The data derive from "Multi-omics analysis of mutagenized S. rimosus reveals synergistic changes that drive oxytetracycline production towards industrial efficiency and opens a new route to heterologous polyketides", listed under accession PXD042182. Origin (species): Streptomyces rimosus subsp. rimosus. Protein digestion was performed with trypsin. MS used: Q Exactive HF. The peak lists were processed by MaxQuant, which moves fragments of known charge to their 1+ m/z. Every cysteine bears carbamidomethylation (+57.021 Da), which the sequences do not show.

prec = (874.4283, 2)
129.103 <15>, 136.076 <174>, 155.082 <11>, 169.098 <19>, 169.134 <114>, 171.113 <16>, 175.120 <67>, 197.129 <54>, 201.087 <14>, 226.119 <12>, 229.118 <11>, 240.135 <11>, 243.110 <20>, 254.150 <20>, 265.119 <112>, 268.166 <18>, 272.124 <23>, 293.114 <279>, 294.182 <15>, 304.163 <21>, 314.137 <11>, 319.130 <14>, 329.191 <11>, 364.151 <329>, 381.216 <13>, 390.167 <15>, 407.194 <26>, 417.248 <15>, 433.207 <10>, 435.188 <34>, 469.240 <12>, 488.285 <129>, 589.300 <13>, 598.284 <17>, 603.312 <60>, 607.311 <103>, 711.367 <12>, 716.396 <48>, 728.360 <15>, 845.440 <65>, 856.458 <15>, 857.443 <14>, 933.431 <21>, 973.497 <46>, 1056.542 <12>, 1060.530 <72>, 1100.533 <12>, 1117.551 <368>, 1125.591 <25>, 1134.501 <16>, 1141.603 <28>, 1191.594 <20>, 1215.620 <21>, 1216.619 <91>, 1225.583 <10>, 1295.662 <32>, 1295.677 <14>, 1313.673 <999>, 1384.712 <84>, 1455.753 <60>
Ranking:
1. YEAAPVGSQEIDALER - 99%
Calculated mass: 1746.8424 Da; Mass error: -0.2 ppm; Explained intensity: 87%; Cleavages seen: 14 of 15; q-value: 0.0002; From protein: Protein involved in sporulation (SRIMR7_35575, A0ABY3ZBM8); Residues: 175-190
Labelled peaks:
129.103 <15> (unassigned), 136.076 <174> (immonium Y), 155.082 <11> (unassigned), 169.098 <19> (int. AP), 169.134 <114> (int. PV-CO), 171.113 <16> (unassigned), 175.120 <67> (y1), 197.129 <54> (int. PV), 201.087 <14> (int. EA), 226.119 <12> (unassigned), 229.118 <11> (int. ID), 240.135 <11> (int. AAP), 243.110 <20> (unassigned), 254.150 <20> (int. PVG), 265.119 <112> (a2), 268.166 <18> (int. APV), 272.124 <23> (int. EAA), 293.114 <279> (b2), 294.182 <15> (unassigned), 304.163 <21> (y2), 314.137 <11> (unassigned), 319.130 <14> (unassigned), 329.191 <11> (unassigned), 364.151 <329> (b3), 381.216 <13> (unassigned), 390.167 <15> (unassigned), 407.194 <26> (a4), 417.248 <15> (y3), 433.207 <10> (unassigned), 435.188 <34> (b4), 469.240 <12> (int. PVGSQ), 488.285 <129> (y4), 589.300 <13> (unassigned), 598.284 <17> (int. PVGSQE), 603.312 <60> (y5), 607.311 <103> (unassigned), 711.367 <12> (unassigned), 716.396 <48> (y6), 728.360 <15> (unassigned), 845.440 <65> (y7), 856.458 <15> (unassigned), 857.443 <14> (unassigned), 933.431 <21> (unassigned), 973.497 <46> (y8), 1056.542 <12> (unassigned), 1060.530 <72> (y9), 1100.533 <12> (y10-NH3), 1117.551 <368> (y10), 1125.591 <25> (unassigned), 1134.501 <16> (unassigned), 1141.603 <28> (unassigned), 1191.594 <20> (unassigned), 1215.620 <21> (unassigned), 1216.619 <91> (y11), 1225.583 <10> (unassigned), 1295.662 <32> (y12-H2O), 1295.677 <14> (unassigned), 1313.673 <999> (y12), 1384.712 <84> (y13), 1455.753 <60> (y14)